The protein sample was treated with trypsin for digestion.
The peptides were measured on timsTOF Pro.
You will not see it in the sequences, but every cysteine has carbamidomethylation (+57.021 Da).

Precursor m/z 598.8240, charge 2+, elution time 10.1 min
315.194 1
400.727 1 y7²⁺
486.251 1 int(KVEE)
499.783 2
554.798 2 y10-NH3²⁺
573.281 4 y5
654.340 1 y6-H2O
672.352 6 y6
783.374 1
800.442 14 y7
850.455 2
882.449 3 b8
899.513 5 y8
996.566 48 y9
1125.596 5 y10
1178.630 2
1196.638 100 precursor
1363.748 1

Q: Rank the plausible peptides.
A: AEPVKVEEPAK, 99%

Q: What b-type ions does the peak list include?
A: b8.

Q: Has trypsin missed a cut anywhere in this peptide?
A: 1 altogether: after K5.

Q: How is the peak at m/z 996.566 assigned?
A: m/z 996.566 is due to y9, that is, the last 9 residues (PVKVEEPAK), charge 1+.

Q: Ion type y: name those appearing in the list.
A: y5, y6, y7, y8, y9 and y10.